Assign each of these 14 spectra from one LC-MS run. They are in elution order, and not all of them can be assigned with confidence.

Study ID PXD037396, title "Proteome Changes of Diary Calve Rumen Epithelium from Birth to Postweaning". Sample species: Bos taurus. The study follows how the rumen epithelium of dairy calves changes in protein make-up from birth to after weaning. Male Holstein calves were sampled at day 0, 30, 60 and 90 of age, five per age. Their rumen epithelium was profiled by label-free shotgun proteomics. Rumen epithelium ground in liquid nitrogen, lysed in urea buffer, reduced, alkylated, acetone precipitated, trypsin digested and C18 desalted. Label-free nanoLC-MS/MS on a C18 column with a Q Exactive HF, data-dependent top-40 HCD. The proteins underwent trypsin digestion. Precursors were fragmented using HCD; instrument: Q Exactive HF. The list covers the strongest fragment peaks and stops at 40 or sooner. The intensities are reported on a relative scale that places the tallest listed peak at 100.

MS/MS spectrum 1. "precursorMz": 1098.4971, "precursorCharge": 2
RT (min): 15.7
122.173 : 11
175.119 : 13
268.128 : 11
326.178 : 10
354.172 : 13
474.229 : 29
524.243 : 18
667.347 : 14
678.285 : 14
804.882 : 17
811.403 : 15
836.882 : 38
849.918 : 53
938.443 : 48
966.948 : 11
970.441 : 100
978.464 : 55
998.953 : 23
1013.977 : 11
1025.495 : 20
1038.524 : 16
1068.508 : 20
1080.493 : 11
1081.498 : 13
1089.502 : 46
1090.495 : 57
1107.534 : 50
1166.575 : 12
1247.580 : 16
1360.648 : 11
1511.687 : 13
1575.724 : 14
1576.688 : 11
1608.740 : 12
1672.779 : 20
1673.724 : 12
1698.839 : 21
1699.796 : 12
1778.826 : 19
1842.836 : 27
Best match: GAAGPP(+15.99)GPP(+15.99)GSAGTP(+15.99)GLQGM(+15.99)P(+15.99)GER
Match confidence: tentative
Alternative assignments: none
Fragment matches:
175.119	y1
474.229	y4
678.285	y6
1089.502	y10
1247.580	y12
1672.779	y17
836.882	y17++
1842.836	y19
970.441	y20++
998.953	y21++
354.172	b5
524.243	b7
1575.724	b19
1025.495	y10-CH4SO
804.882	y17-CH4SO++
1778.826	y19-CH4SO
938.443	y20-CH4SO++
966.948	y21-CH4SO++
268.128	internal GPP(+15.99)

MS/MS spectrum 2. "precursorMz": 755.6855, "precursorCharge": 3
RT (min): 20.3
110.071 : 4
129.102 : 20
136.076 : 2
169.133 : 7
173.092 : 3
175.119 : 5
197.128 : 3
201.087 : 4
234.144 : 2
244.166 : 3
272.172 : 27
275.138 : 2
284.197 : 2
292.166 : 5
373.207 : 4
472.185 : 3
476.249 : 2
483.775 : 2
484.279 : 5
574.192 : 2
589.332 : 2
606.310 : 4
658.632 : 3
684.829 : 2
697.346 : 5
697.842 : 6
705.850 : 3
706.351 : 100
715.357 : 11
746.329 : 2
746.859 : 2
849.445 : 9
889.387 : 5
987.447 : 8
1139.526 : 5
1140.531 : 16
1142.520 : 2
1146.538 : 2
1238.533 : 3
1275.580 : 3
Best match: YKPVC(+57.02)N(+0.98)QVEC(+57.02)HPYLNQSK
Match confidence: fair
Alternative assignments: YKPVC(+57.02)NQ(+0.98)VEC(+57.02)HPYLNQSK (speculative)
Fragment matches, taking the likeliest candidate:
234.144	y2
476.249	y4
589.332	y5
849.445	y7
1146.538	y9
1275.580	y10
889.387	y14++
987.447	y16++
658.632	y16+++
292.166	b2
129.102	y1-H2O
173.092	y3-NH3++
275.138	b2-NH3
110.071	immonium H
136.076	immonium Y

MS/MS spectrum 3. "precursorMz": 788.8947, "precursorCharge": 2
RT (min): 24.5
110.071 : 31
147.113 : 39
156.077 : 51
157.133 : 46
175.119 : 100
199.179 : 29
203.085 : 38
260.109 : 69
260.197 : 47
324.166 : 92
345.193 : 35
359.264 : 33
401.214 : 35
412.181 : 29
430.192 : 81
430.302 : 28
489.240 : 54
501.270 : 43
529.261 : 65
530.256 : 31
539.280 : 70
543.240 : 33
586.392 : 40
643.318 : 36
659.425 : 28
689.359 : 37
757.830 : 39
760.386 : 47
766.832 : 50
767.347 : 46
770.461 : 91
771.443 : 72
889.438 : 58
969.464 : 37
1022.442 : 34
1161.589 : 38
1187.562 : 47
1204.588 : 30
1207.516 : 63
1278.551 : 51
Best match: MAGIGTREASLGGGGGGK picked at isotope +1
Match confidence: fair
Alternative assignments: none
Fragment matches:
147.113	y1
489.240	y7
689.359	y9
760.386	y10
889.438	y11
203.085	b2
260.109	b3

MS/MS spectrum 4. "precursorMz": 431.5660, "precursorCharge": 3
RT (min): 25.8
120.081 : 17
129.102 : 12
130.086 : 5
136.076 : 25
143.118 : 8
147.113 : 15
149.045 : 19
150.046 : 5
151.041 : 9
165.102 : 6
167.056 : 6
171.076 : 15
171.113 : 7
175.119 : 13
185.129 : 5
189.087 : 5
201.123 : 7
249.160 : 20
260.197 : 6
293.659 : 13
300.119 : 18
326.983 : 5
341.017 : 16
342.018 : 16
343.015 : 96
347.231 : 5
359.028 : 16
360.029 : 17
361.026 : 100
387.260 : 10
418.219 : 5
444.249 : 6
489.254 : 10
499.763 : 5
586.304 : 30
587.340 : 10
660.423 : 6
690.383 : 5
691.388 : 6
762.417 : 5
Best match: YLEN(+0.98)GKDALLR
Match confidence: tentative
Alternative assignments: EKM(+15.99)NNISISLK (speculative)
Fragment matches, taking the likeliest candidate:
175.119	y1
587.340	y5
444.249	y8++
499.763	y9-H2O++
249.160	a2
136.076	immonium Y

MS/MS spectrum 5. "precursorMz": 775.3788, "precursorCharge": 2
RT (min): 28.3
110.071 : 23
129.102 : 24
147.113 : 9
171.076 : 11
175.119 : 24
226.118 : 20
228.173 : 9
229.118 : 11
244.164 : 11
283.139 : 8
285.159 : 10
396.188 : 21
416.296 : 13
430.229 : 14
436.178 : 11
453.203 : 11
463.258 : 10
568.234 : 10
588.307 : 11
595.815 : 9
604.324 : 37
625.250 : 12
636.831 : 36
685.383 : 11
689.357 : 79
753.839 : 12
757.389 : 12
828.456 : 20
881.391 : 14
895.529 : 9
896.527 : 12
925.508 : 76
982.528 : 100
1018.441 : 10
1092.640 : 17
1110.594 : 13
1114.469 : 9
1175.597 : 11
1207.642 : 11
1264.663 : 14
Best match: GDP(+15.99)GPQGPP(+15.99)GLALGER
Match confidence: fair
Alternative assignments: none
Fragment matches:
175.119	y1
828.456	y8
925.508	y9
463.258	y9++
982.528	y10
1110.594	y11
1207.642	y12
604.324	y12++
1264.663	y13
689.357	y14++
568.234	b6
625.250	b7
595.815	y12-NH3++
171.076	internal P(+15.99)G
226.118	internal PQ
283.139	internal GPQ
396.188	internal P(+15.99)GPQ

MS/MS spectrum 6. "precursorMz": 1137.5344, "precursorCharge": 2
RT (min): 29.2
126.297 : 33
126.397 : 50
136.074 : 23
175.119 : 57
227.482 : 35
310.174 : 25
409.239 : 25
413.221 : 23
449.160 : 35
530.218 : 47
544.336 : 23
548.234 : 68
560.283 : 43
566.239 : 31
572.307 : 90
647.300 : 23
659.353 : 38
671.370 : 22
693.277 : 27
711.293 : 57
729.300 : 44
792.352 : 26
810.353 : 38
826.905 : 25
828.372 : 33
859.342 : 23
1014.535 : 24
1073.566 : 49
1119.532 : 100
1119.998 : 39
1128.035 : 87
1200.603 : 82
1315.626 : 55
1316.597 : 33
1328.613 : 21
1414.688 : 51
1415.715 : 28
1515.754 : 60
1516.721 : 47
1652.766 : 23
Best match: ESFQEHTVDGENQIVFTHR picked at isotope +1
Match confidence: firm
Alternative assignments: none
Elemental formula: C98H145N29O34 | Calculated monoisotopic mass: 2272.0509 Da | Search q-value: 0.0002 | Order not shown by the fragments: E1-E5, N12-I14, T17-H18
Fragment matches:
175.119	y1
413.221	y3
560.283	y4
659.353	y5
1014.535	y8
572.307	y9++
1200.603	y10
1315.626	y11
1414.688	y12
1515.754	y13
1652.766	y14
826.905	y14++
859.342	b7
1128.035	prec-H2O++

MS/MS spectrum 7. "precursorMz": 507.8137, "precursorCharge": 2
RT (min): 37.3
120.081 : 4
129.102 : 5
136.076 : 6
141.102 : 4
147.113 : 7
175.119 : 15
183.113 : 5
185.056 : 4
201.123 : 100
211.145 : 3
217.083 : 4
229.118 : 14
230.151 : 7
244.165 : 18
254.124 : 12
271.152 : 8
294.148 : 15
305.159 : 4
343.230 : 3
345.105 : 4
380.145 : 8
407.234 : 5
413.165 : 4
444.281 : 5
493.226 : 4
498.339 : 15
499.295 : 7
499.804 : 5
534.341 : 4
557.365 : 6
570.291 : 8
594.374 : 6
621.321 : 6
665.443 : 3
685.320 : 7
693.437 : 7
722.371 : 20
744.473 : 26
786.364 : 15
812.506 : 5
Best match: NRPIIVFR
Match confidence: firm
Alternative assignments: none
Elemental formula: C47H79N15O10 | Calculated monoisotopic mass: 1013.6134 Da | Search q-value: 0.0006 | Termini: one end was not made by the enzyme | Order not shown by the fragments: N1-R2, P3-I4
Fragment matches:
175.119	y1
534.341	y4
744.473	y6
271.152	b2
594.374	b5
693.437	b6
305.159	y2-NH3
254.124	b2-NH3
665.443	a6
499.295	prec-NH3++
120.081	immonium F

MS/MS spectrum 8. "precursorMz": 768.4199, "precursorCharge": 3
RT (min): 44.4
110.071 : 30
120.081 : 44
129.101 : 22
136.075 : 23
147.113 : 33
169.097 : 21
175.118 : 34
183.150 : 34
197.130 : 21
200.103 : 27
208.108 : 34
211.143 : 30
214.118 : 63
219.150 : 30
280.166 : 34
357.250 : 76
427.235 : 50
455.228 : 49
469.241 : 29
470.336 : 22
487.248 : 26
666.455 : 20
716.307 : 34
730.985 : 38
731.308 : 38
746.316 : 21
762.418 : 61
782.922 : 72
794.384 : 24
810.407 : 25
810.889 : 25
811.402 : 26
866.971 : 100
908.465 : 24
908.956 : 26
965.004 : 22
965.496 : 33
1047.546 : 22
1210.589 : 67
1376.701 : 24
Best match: QPVFVPAPGQVQETHPVLPLK, carrying a sodium ion in place of a proton (+21.982 Da) at an undetermined site
Match confidence: tentative
Alternative assignments: none
Fragment matches:
147.113	y1
357.250	y3
470.336	y4
666.455	y6
782.922	y14++
866.971	y16++
129.101	y1-H2O
208.108	b2-H2O
455.228	b4-NH3
810.407	b15-H2O++
810.889	b15-NH3++
908.465	b17-H2O++
908.956	b17-NH3++
965.004	b18-H2O++
965.496	b18-NH3++
762.418	prec-H2O+++
169.097	internal PA
183.150	internal LP-CO
197.130	internal PV
211.143	internal LP
110.071	immonium H
120.081	immonium F

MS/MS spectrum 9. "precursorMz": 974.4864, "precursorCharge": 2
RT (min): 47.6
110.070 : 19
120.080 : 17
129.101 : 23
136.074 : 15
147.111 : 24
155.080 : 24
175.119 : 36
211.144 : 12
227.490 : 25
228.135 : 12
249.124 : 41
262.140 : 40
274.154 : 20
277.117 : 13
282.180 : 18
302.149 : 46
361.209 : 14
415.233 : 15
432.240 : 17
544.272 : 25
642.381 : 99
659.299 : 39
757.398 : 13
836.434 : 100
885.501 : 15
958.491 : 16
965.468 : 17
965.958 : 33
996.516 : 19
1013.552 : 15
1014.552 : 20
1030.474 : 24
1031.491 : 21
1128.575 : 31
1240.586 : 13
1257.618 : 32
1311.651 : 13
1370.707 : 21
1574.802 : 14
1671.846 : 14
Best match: EFPGFLEN(+0.98)QKDPLAVDK
Match confidence: good
Alternative assignments: EFPGFLENQ(+0.98)KDPLAVDK (speculative)
Elemental formula: C89H134N20O29 | Calculated monoisotopic mass: 1946.9626 Da | Order not shown by the fragments: E1-F2, G4-F5, P12-L13
Fragment matches, taking the likeliest candidate:
147.111	y1
262.140	y2
361.209	y3
432.240	y4
642.381	y6
757.398	y7
885.501	y8
1013.552	y9
1128.575	y10
1257.618	y11
1370.707	y12
1574.802	y14
1671.846	y15
836.434	y15++
277.117	b2
129.101	y1-H2O
996.516	y9-NH3
1240.586	y11-NH3
249.124	a2
965.468	prec-H2O++
965.958	prec-NH3++
155.080	internal PG
211.144	internal PL
282.180	internal PLA
302.149	internal FPG
415.233	internal PGFL
544.272	internal PGFLE
659.299	internal PGFLEN(+0.98)
120.080	immonium F

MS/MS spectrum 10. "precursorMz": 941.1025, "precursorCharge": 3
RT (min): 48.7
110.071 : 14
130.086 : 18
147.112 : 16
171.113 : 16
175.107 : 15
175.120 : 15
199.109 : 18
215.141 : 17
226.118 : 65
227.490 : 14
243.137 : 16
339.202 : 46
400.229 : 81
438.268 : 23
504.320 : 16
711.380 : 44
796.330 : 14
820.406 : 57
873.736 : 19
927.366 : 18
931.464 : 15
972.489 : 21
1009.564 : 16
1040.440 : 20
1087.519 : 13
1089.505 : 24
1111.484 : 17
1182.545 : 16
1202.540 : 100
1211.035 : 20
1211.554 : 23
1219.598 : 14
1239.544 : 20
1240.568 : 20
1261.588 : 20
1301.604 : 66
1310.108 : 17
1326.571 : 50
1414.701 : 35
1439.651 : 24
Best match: TTPTGWTLDQC(+57.02)IQTGVDNPGHPFIK, carrying a calcium ion in place of two protons (+37.947 Da) at an undetermined site
Match confidence: tentative
Alternative assignments: none
Fragment matches:
147.112	y1
504.320	y4
1089.505	y19++
1182.545	y20++
1261.588	y22++
1310.108	y23++
873.736	y23+++
130.086	y1-NH3
1301.604	y12-H2O
1202.540	y21-NH3++
175.107	a2
110.071	immonium H

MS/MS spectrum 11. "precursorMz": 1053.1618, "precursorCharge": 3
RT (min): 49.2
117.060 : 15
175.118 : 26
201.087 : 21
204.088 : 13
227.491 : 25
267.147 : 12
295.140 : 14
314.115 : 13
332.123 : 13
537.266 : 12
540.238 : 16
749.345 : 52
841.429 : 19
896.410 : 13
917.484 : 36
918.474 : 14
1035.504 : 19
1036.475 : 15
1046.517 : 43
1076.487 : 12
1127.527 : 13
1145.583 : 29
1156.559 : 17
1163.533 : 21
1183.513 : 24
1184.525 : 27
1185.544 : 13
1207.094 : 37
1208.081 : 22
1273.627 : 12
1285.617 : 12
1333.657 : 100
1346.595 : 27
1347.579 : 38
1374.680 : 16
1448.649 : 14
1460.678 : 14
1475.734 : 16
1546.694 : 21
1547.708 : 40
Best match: EAMC(+57.02)PGVTGEDSSLLLTTQVEGQTTNLQR + a sodium ion in place of a proton (+21.982 Da) (site open)
Match confidence: tentative
Alternative assignments: none
Fragment matches:
175.118	y1
917.484	y8
1046.517	y9
1145.583	y10
1273.627	y11
1374.680	y12
1475.734	y13
1156.559	y21++
1207.094	y22++
1333.657	y25++
201.087	b2
332.123	b3
314.115	b3-H2O

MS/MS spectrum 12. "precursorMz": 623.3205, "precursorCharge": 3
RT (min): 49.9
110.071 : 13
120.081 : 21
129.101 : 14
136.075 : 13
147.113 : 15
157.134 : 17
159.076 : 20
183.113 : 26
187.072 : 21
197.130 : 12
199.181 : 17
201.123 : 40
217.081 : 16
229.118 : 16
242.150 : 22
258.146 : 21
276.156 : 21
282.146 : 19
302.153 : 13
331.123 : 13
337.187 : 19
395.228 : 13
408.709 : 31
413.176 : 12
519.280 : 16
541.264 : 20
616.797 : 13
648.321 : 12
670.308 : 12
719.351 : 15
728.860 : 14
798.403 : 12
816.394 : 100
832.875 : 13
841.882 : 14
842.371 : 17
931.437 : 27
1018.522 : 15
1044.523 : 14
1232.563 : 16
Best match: D(-18.01)LAIQLGMLDPAEKDEK
Match confidence: tentative
Alternative assignments: none
Fragment matches:
147.113	y1
276.156	y2
519.280	y4
648.321	y5
719.351	y6
408.709	y7++
931.437	y8
1044.523	y9
616.797	y11++
282.146	b3
395.228	b4
129.101	y1-H2O
258.146	y2-H2O
798.403	y7-H2O
728.860	y13-NH3++
183.113	a2
201.123	internal LD-CO
229.118	internal LD
242.150	internal IQ
302.153	internal LGM
541.264	internal PAEKD
670.308	internal PAEKDE

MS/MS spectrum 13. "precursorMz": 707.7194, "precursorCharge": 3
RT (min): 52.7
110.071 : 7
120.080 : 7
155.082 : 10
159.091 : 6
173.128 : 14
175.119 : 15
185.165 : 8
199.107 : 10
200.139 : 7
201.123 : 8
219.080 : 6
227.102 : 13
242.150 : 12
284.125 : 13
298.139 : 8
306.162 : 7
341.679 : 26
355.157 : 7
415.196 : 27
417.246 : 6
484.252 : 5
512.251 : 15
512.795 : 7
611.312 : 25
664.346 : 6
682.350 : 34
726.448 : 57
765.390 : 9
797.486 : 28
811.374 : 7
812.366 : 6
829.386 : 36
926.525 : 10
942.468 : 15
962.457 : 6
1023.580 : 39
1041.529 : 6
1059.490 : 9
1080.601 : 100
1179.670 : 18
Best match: PTGGAGAVAM(+15.99)LVGPEAPLVLER
Match confidence: firm
Alternative assignments: none
Elemental formula: C93H157N25O29S | Calculated monoisotopic mass: 2120.1300 Da | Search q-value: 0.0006 | Order not shown by the fragments: P1-T2, G3-V8, P17-V19, L20-E21
Fragment matches:
175.119	y1
417.246	y3
726.448	y6
797.486	y7
926.525	y8
1023.580	y9
1080.601	y10
1179.670	y11
199.107	b2
611.312	b8
682.350	b9
829.386	b10
942.468	b11
1041.529	b12
664.346	b9-H2O
765.390	b10-CH4SO
811.374	b10-H2O
155.082	internal GP
219.080	internal AM(+15.99)
227.102	internal PE
242.150	internal AVA
284.125	internal GPE
298.139	internal PEA

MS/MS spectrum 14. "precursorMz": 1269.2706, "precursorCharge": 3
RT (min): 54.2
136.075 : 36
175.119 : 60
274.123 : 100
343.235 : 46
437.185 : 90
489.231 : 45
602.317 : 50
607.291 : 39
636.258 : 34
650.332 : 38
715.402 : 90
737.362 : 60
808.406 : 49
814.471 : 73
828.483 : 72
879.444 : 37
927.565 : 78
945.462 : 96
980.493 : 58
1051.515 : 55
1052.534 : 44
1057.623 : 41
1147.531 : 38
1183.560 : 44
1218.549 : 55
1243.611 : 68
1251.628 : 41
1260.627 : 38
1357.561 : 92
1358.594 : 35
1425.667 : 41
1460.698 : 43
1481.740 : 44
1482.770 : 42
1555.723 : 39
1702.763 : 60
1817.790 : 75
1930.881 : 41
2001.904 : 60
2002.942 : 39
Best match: NVASDEFKDMKALVSSMLDNFEIASDPIVSDSGDR picked at isotope +3
Match confidence: tentative
Alternative assignments: N(+0.98)VASDEFKDMKALVSSMLDNFEIASDPIVSDSGDR picked at isotope +2 (speculative)
Fragment matches, taking the likeliest candidate:
175.119	y1
636.258	y6
945.462	y9
1147.531	y11
1218.549	y12
1460.698	y14